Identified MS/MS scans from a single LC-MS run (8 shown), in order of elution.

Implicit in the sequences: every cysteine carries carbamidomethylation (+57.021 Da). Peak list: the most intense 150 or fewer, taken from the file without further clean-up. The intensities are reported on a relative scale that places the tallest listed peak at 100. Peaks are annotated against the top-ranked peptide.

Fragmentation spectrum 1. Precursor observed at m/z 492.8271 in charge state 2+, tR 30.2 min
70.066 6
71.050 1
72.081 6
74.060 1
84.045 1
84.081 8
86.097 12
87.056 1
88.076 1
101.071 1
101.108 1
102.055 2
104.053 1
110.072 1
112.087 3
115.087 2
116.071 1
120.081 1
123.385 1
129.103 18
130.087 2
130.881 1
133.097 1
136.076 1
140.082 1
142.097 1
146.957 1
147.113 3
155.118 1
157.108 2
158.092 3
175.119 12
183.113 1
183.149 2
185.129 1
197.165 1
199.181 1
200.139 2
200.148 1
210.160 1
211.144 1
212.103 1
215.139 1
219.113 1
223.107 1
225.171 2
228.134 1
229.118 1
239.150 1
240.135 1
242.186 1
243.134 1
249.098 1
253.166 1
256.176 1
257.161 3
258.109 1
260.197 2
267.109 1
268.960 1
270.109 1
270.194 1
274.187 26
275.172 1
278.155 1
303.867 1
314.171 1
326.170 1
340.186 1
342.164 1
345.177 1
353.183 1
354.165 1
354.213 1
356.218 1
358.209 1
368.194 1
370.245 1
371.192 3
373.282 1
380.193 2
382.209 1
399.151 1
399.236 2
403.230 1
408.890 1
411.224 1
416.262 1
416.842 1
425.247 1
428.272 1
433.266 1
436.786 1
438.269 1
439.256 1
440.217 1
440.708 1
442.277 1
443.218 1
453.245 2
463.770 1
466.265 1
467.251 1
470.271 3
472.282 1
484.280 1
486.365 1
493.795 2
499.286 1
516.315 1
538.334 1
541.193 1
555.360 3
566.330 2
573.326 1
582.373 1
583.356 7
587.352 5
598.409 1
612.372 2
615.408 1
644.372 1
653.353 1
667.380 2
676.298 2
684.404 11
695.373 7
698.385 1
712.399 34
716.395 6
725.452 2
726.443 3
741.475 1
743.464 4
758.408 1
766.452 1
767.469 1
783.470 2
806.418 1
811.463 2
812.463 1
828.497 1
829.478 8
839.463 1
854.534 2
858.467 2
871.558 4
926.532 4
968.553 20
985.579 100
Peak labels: 147.113 y1 +K | 260.197 y2 +L | 373.282 y3 +I | 486.365 y4 +L | 615.408 y5 +E | 743.464 y6 +Q | 871.558 y7 +K | 242.186 b2 +IK | 370.245 b3 +Q | 499.286 b4 +E | 612.372 b5 +L | 725.452 b6 +I | 129.103 y1-H2O | 130.087 y1-NH3 | 726.443 y6-NH3 | 854.534 y7-NH3 | 84.045 imm. E-H2O | 84.081 imm. K-NH3 | 86.097 imm. L/I | 101.071 imm. Q | 101.108 imm. K | 102.055 imm. E
Best candidate: IKQELILK [0.90]
Modifications: none
Mass error: +1.8 ppm
Bond coverage: 7 of 7
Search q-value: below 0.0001
Protein: Nicotinate phosphoribosyltransferase (pncB, A0A0B7H075)
Observed mass: 983.640 Da
Order not fixed by the main ion series: none
Apparently also in the isolation window: RLEALEVR/2 at m/z 493.29, with 175.119 y1 | 270.194 b2 | 274.187 y2 | 399.236 b3 | 403.230 y3 | 470.271 b4 | 516.315 y4 | 583.356 b5 | 587.352 y5 | 712.399 b6 | 716.395 y6 | 811.463 b7 | 829.478 y7

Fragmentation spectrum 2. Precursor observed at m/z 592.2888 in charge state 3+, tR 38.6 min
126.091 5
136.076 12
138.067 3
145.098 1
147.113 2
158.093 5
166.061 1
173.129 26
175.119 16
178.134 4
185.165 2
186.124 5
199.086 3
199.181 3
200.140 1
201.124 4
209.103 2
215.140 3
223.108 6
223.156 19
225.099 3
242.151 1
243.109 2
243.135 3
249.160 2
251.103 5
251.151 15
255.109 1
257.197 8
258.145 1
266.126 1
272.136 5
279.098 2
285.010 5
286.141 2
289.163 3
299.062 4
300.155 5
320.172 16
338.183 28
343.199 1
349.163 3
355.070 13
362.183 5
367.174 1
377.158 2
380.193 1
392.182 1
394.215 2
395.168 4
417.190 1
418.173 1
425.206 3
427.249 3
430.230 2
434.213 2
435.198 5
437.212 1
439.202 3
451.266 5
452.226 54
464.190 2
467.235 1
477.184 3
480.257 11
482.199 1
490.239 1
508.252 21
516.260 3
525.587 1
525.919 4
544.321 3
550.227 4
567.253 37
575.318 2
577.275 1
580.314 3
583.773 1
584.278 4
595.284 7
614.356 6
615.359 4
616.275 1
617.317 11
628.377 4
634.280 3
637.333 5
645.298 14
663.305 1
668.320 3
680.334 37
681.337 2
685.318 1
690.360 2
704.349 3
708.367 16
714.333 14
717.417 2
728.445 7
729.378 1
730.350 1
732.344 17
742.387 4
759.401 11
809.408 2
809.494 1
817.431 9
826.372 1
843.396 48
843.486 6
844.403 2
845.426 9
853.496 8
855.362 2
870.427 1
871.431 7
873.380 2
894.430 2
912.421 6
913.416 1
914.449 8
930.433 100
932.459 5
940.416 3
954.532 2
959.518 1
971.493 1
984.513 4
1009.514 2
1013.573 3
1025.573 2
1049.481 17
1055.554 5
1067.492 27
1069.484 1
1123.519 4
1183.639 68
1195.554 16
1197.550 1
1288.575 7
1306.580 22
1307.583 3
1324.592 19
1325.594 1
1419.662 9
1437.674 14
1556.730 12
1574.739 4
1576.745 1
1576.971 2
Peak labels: 175.119 y1 +R | 289.163 y2 +N | 452.226 y3 +Y | 567.253 y4 +D | 680.334 y5 +I | 843.396 y6 +Y | 930.433 y7 +S | 1067.492 y8 +H | 1195.554 y10 +GA | 1324.592 y11 +E | 1437.674 y12 +I | 1574.739 y13 +H | 525.587 y13+++ | 201.124 b2 +SL | 338.183 b3 +H | 451.266 b4 +I | 580.314 b5 +E | 637.333 b6 +G | 708.367 b7 +A | 845.426 b8 +H | 932.459 b9 +S | 158.093 y1-NH3 | 272.136 y2-NH3 | 434.213 y3-H2O | 435.198 y3-NH3 | 550.227 y4-NH3 | 663.305 y5-NH3 | 826.372 y6-NH3 | 912.421 y7-H2O | 1049.481 y8-H2O | 1306.580 y11-H2O | 1419.662 y12-H2O | 1556.730 y13-H2O | 320.172 b3-H2O | 690.360 b7-H2O | 914.449 b9-H2O | 173.129 a2 | 817.431 a8 | 209.103 internal AH | 215.140 internal IE-CO | 223.108 internal SY-CO | 223.156 internal LH-CO | 225.099 internal HS | 243.135 internal IE | 251.103 internal SY | 251.151 internal LH | 266.126 internal GAH | 279.098 internal DY | 300.155 internal IEG | 362.183 internal HIE-H2O | 380.193 internal HIE | 392.182 internal YID | 395.168 internal EGAH | 437.212 internal HIEG | 136.076 imm. Y | 681.337 y5 13C | 844.403 y6 13C | 1307.583 y11-H2O 13C | 1325.594 y11 13C
Best candidate: SLHIEGAHSYIDYNR [0.99]
Modifications: none
Mass error: +0.6 ppm
Bond coverage: 13 of 14
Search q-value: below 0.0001
Protein: Aspartyl/glutamyl-tRNA(Asn/Gln) amidotransferase subunit B (gatB, A0A0B7GYJ2)
Observed mass: 1773.845 Da
Order not fixed by the main ion series: S1-L2

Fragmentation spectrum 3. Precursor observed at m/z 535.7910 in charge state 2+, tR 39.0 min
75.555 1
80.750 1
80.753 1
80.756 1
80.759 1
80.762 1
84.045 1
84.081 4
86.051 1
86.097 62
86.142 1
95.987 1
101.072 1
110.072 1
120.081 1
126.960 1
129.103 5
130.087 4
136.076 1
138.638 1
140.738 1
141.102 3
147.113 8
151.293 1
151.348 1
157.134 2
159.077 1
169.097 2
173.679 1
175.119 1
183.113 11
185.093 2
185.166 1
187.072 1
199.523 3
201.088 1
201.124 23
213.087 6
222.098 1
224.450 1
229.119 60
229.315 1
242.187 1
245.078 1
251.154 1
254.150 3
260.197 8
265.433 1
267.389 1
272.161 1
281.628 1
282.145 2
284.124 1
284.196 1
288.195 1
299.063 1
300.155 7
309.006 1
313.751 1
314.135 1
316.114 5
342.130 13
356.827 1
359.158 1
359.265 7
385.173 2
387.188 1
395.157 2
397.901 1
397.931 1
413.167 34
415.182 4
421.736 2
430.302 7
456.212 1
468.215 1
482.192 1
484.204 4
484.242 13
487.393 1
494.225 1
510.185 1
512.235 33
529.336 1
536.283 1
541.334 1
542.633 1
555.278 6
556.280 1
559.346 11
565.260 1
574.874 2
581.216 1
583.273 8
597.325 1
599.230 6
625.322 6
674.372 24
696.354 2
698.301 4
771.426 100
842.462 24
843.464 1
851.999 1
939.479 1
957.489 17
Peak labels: 147.113 y1 +K | 260.197 y2 +I | 359.265 y3 +V | 430.302 y4 +A | 559.346 y5 +E | 674.372 y6 +D | 771.426 y7 +P | 842.462 y8 +A | 421.736 y8++ | 957.489 y9 +D | 229.119 b2 +LD | 300.155 b3 +A | 512.235 b5 +PD | 129.103 y1-H2O | 130.087 y1-NH3 | 242.187 y2-H2O | 541.334 y5-H2O | 939.479 y9-H2O | 282.145 b3-H2O | 494.225 b5-H2O | 201.124 a2 | 272.161 a3 | 484.242 a5 | 141.102 internal AP-CO | 159.077 internal DA-CO | 169.097 internal AP | 185.093 internal PD-CO | 187.072 internal DA | 201.088 internal EA | 213.087 internal PD | 245.078 internal DE | 284.124 internal DAP | 284.196 internal AVI | 316.114 internal DEA | 342.130 internal PDE | 413.167 internal APDE | 415.182 internal DEAV | 625.322 internal PDEAVI | 84.045 imm. E-H2O | 84.081 imm. K-NH3 | 86.097 imm. L/I | 843.464 y8 13C
Best candidate: LDAPDEAVIK [0.99]
Modifications: none
Mass error: +1.8 ppm
Bond coverage: 9 of 9
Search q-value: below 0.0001
Protein: CoA-transferase subunit beta (gctB, A0A0B7GUQ3)
Observed mass: 1069.567 Da
Order not fixed by the main ion series: none

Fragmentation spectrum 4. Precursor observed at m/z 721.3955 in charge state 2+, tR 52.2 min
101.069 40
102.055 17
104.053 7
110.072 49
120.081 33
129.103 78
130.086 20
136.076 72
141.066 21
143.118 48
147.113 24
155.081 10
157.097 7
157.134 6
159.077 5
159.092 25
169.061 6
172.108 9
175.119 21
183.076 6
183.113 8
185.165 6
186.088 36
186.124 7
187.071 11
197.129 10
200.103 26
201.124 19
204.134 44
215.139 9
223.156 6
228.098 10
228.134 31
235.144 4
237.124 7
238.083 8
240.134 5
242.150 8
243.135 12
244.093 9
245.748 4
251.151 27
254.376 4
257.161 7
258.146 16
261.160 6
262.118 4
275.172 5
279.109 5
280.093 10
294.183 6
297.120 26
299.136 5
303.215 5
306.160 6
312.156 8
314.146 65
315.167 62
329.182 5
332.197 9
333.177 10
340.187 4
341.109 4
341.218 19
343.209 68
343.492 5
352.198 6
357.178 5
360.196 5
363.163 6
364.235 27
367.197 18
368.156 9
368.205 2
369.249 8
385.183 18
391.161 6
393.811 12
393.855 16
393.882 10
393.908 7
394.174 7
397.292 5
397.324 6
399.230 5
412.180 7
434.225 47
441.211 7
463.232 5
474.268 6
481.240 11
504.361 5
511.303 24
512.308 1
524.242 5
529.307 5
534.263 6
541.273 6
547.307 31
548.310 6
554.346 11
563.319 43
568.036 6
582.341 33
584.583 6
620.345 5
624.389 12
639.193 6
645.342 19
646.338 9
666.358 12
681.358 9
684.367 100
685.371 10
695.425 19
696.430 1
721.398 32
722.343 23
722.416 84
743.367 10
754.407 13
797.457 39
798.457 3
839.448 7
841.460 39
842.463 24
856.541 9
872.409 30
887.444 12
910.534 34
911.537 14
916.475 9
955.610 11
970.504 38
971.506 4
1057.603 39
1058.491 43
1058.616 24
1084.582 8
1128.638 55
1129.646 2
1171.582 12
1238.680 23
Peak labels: 147.113 y1 +K | 204.134 y2 +G | 333.177 y3 +E | 434.225 y4 +T | 547.307 y5 +I | 684.367 y6 +H | 797.457 y7 +I | 399.230 y7++ | 910.534 y8 +L | 1057.603 y9 +F | 529.307 y9++ | 1128.638 y10 +A | 186.088 b2 +NA | 314.146 b3 +Q | 385.183 b4 +A | 645.342 b6 +FL | 129.103 y1-H2O | 130.086 y1-NH3 | 186.124 y2-H2O | 315.167 y3-H2O | 666.358 y6-H2O | 1238.680 y11-H2O | 620.345 y11-NH3++ | 169.061 b2-NH3 | 297.120 b3-NH3 | 368.156 b4-NH3 | 721.398 prec++ | 332.197 internal AFL | 352.198 internal HIT | 364.235 internal LIH | 481.240 internal HITE | 511.303 internal FLIH | 102.055 imm. E | 110.072 imm. H | 120.081 imm. F | 512.308 internal FLIH 13C | 548.310 y5 13C | 685.371 y6 13C | 798.457 y7 13C | 911.537 y8 13C | 1058.616 y9 13C | 1129.646 y10 13C
Best candidate: NAQAFLIHITEGK [0.99]
Modifications: none
Mass error: +2.7 ppm
Bond coverage: 11 of 12
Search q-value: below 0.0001
Protein: Pseudouridine synthase (ytzG, A0A0B7GY31)
Observed mass: 1440.776 Da
Order not fixed by the main ion series: N1-A2

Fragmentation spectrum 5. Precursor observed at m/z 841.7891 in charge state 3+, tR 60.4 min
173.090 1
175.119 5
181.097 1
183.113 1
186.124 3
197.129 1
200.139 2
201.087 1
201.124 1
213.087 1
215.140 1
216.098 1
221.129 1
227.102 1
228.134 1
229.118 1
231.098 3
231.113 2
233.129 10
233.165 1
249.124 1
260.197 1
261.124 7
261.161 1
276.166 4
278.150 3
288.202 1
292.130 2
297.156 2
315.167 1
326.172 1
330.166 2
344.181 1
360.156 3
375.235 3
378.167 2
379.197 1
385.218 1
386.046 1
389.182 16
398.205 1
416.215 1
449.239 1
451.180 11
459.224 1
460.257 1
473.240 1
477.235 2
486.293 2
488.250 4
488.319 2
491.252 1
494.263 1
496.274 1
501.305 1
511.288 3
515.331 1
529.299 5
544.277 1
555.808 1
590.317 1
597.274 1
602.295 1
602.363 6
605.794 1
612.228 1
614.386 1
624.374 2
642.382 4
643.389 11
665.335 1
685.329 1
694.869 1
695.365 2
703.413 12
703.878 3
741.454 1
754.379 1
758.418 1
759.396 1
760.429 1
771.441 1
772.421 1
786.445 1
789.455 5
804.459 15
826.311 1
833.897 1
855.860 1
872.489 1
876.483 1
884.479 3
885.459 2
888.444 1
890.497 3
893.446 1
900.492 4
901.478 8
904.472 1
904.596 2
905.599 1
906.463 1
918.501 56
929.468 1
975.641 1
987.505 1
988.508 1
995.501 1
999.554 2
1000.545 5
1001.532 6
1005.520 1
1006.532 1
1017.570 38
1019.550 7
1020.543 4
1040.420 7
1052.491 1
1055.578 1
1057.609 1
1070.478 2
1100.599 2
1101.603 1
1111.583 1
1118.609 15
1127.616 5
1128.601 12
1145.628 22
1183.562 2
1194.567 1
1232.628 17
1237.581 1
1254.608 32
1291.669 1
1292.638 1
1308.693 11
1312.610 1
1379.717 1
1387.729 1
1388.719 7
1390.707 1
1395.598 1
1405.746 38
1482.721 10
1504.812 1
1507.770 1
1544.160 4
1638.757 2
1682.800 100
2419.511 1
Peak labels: 175.119 y1 +R | 276.166 y2 +T | 375.235 y3 +V | 488.319 y4 +L | 602.363 y5 +N | 703.413 y6 +T | 804.459 y7 +T | 918.501 y8 +N | 1017.570 y9 +V | 1145.628 y10 +Q | 1308.693 y11 +Y | 1405.746 y12 +P | 1504.812 y13 +V | 186.124 b2 +GK | 315.167 b3 +E | 416.215 b4 +T | 529.299 b5 +I | 642.382 b6 +I | 789.455 b7 +F | 890.497 b8 +T | 1019.550 b9 +E | 1118.609 b10 +V | 786.445 y7-H2O | 900.492 y8-H2O | 901.478 y8-NH3 | 999.554 y9-H2O | 1000.545 y9-NH3 | 1127.616 y10-H2O | 1128.601 y10-NH3 | 1291.669 y11-NH3 | 1387.729 y12-H2O | 1388.719 y12-NH3 | 694.869 y12-NH3++ | 297.156 b3-H2O | 398.205 b4-H2O | 511.288 b5-H2O | 624.374 b6-H2O | 771.441 b7-H2O | 772.421 b7-NH3 | 872.489 b8-H2O | 1001.532 b9-H2O | 1100.599 b10-H2O | 501.305 a5 | 614.386 a6 | 183.113 internal VT-H2O | 197.129 internal VP | 200.139 internal QV-CO | 201.124 internal VT | 213.087 internal ET-H2O | 215.140 internal TI | 216.098 internal NT | 221.129 internal FT-CO | 228.134 internal QV | 229.118 internal EV | 231.098 internal ET | 231.113 internal FT-H2O | 233.129 internal PY-CO | 233.165 internal IF-CO | 249.124 internal FT | 261.124 internal PY | 261.161 internal IF | 292.130 internal YQ | 326.172 internal EVP | 330.166 internal TEV | 344.181 internal ETI | 360.156 internal FTE-H2O | 378.167 internal FTE | 389.182 internal PYQ | 477.235 internal FTEV | 488.250 internal VPYQ | 491.252 internal IFTE | 602.295 internal PYQVN | 1101.603 b10-H2O 13C
Best candidate: GKETIIFTEVPYQVNTTNLVTR [0.99]
Modifications: none
Mass error: +2.9 ppm
Bond coverage: 20 of 21
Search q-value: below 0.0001
Protein: DNA gyrase subunit A (gyrA, A0A0B7GWI4)
Observed mass: 2522.345 Da
Order not fixed by the main ion series: G1-K2

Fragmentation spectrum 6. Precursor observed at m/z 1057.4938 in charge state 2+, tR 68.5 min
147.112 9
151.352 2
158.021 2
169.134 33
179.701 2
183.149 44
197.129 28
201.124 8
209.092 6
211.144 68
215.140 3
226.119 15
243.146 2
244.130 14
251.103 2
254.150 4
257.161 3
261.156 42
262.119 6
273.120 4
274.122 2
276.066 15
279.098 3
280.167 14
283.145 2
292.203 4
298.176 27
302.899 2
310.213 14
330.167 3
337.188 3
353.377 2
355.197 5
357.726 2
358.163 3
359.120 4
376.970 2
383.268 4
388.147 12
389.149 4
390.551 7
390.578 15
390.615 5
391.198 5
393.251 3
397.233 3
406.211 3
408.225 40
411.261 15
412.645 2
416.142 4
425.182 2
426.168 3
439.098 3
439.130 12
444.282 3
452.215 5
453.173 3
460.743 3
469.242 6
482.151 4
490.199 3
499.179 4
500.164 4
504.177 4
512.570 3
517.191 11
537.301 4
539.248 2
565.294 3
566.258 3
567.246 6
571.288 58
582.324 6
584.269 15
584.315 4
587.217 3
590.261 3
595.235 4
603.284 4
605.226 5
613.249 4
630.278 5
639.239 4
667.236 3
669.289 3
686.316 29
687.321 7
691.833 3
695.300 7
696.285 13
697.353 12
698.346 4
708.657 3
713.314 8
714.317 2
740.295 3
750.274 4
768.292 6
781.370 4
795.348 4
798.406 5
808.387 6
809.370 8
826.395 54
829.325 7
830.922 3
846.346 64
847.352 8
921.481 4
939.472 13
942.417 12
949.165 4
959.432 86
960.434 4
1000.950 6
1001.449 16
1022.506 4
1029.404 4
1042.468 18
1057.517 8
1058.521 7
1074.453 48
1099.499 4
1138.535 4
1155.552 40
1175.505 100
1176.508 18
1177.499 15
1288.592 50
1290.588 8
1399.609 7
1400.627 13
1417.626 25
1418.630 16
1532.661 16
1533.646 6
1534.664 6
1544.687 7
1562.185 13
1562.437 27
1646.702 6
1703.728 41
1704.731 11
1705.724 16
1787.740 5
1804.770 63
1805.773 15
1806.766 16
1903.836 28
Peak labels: 147.112 y1 +K | 261.156 y2 +N | 408.225 y3 +F | 571.288 y4 +Y | 686.316 y5 +D | 846.346 y6 +C | 959.432 y7 +L | 1074.453 y8 +D | 1175.505 y9 +T | 1288.592 y10 +I | 1417.626 y11 +E | 1532.661 y12 +D | 1646.702 y13 +N | 1703.728 y14 +G | 1804.770 y15 +T | 1903.836 y16 +V | 1000.950 y17++ +P | 211.144 b2 +LP | 310.213 b3 +V | 411.261 b4 +T | 582.324 b6 +GN | 697.353 b7 +D | 826.395 b8 +E | 939.472 b9 +I | 1155.552 b11 +TD | 243.146 y2-H2O | 244.130 y2-NH3 | 391.198 y3-NH3 | 669.289 y5-NH3 | 829.325 y6-NH3 | 1399.609 y11-H2O | 1787.740 y15-NH3 | 292.203 b3-H2O | 393.251 b4-H2O | 565.294 b6-NH3 | 808.387 b8-H2O | 809.370 b8-NH3 | 1138.535 b11-NH3 | 183.149 a2 | 383.268 a4 | 169.134 internal PV-CO | 197.129 internal PV | 201.124 internal VT | 215.140 internal IT | 251.103 internal DY-CO | 262.119 internal FN | 273.120 internal TGN | 274.122 internal LC | 276.066 internal CD | 279.098 internal DY | 280.167 internal PVT-H2O | 298.176 internal PVT | 330.167 internal ITD | 355.197 internal PVTG | 358.163 internal DEI | 359.120 internal NDE | 388.147 internal TGND | 389.149 internal DLC | 416.142 internal GNDE | 425.182 internal YFN | 426.168 internal DYF | 439.130 internal CDY | 469.242 internal PVTGN | 490.199 internal TDLC | 504.177 internal DLCD | 584.269 internal PVTGND | 687.321 y5 13C | 847.352 y6 13C | 960.434 y7 13C | 1176.508 y9 13C | 1418.630 y11 13C | 1704.731 y14 13C | 1705.724 y14 13C2 | 1805.773 y15 13C | 1806.766 y15 13C2
Best candidate: LPVTGNDEITDLCDYFNK [0.99]
Modifications: only the fixed ones
Mass error: +2.7 ppm
Bond coverage: 17 of 17
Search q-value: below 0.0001
Protein: HAMP domain protein (TPHV1_160058, A0A0B7GUN7)
Observed mass: 2112.973 Da
Order not fixed by the main ion series: none

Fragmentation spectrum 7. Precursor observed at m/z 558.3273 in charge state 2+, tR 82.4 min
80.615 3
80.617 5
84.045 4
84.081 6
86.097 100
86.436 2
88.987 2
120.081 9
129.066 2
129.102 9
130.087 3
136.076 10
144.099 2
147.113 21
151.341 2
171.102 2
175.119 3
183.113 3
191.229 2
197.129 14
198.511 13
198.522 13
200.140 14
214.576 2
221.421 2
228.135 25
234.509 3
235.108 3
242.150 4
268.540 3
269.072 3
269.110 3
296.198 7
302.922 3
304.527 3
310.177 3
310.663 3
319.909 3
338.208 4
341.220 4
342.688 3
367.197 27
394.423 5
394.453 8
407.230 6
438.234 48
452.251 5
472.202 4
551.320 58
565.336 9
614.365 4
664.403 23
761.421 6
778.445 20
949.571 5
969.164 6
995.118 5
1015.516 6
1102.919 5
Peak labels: 147.113 y1 +K | 310.177 y2 +Y | 367.197 y3 +G | 438.234 y4 +A | 551.320 y5 +L | 664.403 y6 +I | 778.445 y7 +N | 338.208 b3 +[-17.0265]-QIL | 452.251 b4 +N | 565.336 b5 +I | 129.102 y1-H2O | 130.087 y1-NH3 | 761.421 y7-NH3 | 84.045 a1 | 197.129 a2 | 129.066 internal AG | 200.140 internal LN-CO | 228.135 internal LN | 242.150 internal LAG | 341.220 internal ILN | 84.081 imm. K-NH3 | 86.097 imm. L/I | 136.076 imm. Y
Best candidate: [-17.0265]-QILNILAGYK [0.99]
Modifications: cyclisation to pyroglutamate on the N-terminus
Mass error: +1.3 ppm
Bond coverage: 7 of 9
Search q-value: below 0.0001
Observed mass: 1114.640 Da
Order not fixed by the main ion series: Q1-L3

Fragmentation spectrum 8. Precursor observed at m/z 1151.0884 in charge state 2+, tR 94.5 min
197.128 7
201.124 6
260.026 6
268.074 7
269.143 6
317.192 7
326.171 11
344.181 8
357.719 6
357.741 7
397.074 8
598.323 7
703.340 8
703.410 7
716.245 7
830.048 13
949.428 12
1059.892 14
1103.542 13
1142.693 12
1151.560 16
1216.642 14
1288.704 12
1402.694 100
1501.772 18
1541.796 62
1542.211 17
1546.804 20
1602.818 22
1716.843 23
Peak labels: 317.192 y3 +AAR | 1103.542 y9 | 1216.642 y10 +L | 1402.694 y12 +AD | 1501.772 y13 +V | 1602.818 y14 +T | 1716.843 y15 +N | 344.181 b3 +ITE | 197.128 b2-H2O | 326.171 b3-H2O | 201.124 internal TV
Best candidate: ITELQNTVADLLTQWEEAAR [0.90]
Modifications: none
Mass error: -1.1 ppm
Bond coverage: 8 of 19
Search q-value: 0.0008
Observed mass: 2300.162 Da
Order not fixed by the main ion series: I1-E3, L4-Q5, A9-D10, L12-E17, A18-R20

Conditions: Conditions of this sample: organism: Treponema phagedenis; material: cell pellet. Peptides were generated by digestion with trypsin. The instrument used was Q Exactive.